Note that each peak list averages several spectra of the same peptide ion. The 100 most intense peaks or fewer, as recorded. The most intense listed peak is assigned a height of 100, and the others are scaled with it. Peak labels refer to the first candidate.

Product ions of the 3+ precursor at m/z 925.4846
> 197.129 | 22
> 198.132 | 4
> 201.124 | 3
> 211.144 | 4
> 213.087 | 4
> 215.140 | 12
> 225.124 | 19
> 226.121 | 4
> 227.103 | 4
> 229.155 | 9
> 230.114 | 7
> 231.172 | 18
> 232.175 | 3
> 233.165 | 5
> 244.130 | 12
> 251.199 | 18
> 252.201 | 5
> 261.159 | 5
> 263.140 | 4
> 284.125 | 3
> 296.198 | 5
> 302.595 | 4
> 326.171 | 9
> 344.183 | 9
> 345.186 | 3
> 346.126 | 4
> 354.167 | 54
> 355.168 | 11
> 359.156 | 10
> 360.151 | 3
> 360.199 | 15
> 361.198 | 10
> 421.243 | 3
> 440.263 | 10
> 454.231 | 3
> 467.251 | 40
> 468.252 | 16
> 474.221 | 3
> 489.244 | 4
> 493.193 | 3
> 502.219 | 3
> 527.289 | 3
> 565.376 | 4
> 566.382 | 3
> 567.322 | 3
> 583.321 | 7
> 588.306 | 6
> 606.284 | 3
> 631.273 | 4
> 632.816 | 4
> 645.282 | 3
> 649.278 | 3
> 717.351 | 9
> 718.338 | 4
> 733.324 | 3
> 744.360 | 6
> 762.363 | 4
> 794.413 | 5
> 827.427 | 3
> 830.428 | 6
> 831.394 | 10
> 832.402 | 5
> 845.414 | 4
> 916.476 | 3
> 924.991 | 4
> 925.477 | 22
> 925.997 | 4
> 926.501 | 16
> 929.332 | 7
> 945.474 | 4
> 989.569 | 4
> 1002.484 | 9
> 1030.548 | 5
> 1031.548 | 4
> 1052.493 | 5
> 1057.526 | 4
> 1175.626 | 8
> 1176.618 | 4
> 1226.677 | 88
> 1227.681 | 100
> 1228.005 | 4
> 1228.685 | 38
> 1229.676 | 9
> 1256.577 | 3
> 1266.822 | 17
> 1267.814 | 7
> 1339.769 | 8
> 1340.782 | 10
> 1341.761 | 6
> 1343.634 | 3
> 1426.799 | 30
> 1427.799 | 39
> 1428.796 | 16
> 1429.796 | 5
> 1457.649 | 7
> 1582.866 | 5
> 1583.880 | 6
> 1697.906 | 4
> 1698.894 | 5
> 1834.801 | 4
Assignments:
360.199,y3
489.244,y4
588.306,y5
717.351,y6
830.428,y7
1030.548,y9
1226.677,y11
1339.769,y12
1426.799,y13
1582.866,y15
1697.906,y16
718.338,b13^2
925.477,prec^3
226.121,int(GVS-H2O)
244.130,int(GVS)
346.126,int(TED)
359.156,int(DGVS)
493.193,int(FTED)
1031.548,y9 isotope
1227.681,y11 isotope
1228.685,y11 2nd isotope
1229.676,y11 3rd isotope
1340.782,y12 isotope
1427.799,y13 isotope
1428.796,y13 2nd isotope
1429.796,y13 3rd isotope
1583.880,y15 isotope
1698.894,y16 isotope
Sequence: [Acetyl]-VGMTRIFTEDGVSIPVTVIEVEANR (high)
Modifications: acetylation on the N-terminus | Molecular formula: C121H200N32O40S | Bond coverage: 11 of 24 | Source protein: Large ribosomal subunit protein uL3 (rplC, P60438) | Position in protein: 9-33 | Taxon: Escherichia coli

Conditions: This sample is of Escherichia coli origin. The fragmentation method was HCD.